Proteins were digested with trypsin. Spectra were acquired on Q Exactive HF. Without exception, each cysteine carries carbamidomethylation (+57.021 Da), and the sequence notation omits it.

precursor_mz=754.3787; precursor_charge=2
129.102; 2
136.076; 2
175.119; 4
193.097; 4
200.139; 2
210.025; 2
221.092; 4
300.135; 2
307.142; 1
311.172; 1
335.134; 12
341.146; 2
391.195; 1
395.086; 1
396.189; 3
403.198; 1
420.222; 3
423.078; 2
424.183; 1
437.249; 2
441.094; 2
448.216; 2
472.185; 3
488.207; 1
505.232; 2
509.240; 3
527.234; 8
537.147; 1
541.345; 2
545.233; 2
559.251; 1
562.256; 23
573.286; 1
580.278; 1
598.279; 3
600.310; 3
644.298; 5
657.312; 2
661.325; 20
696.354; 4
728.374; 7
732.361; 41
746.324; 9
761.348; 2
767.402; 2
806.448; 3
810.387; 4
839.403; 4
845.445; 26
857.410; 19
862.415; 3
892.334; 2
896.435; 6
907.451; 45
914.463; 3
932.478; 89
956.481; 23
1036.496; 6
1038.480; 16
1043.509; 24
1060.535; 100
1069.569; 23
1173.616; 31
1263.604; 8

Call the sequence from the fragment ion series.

Precursor record: m/z 754.3787 | charge 2+ | neutral mass 1506.743 Da.

Series: y; read from: C-terminus; start: water plus a proton (19.018):
y1 175.119: +156.101 = R
y3 391.195: +216.076 = possibly D + T, or E + S
y4 505.232: +114.037 = N
y5 562.256: +57.024 = G
y6 661.325: +99.069 = V
y7 732.361: +71.036 = A
y8 845.445: +113.084 = L/I
y9 932.478: +87.033 = S
y10 1060.535: +128.057 = Q
y11 1173.616: +113.081 = L/I
MH+ exceeds the last y ion by 334.13, corresponding to an unassigned stretch

b fragments, read from the N-terminus, starting with one proton (1.007):
b2 221.092: +220.085 = possibly G + Y
b3 335.134: +114.042 = N
b4 448.216: +113.082 = L/I

So far the sequence reads [gap 220.085]NLQSLAVGN[gap 216.076]R, with masses in place of the unread parts. Leu and Ile weigh the same, so both are written L.

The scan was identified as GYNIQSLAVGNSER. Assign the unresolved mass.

220.085 = GY (calculated 220.085)
216.076 = SE (calculated 216.075)
Its calculated mass is 1506.743 Da, and the precursor gives 1506.743.

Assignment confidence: very strong
Marked peaks:
* 136.076 = imm Y
* 175.119 = y1
* 193.097 = a2
* 221.092 = b2
* 307.142 = a3
* 335.134 = b3
* 391.195 = y3
* 420.222 = a4
* 448.216 = b4
* 488.207 = y4-NH3
* 505.232 = y4
* 545.233 = y5-NH3
* 559.251 = b5-NH3
* 562.256 = y5
* 644.298 = y6-NH3
* 661.325 = y6
* 732.361 = y7
* 845.445 = y8
* 914.463 = y9-H2O
* 932.478 = y9
* 1043.509 = y10-NH3
* 1060.535 = y10
* 1173.616 = y11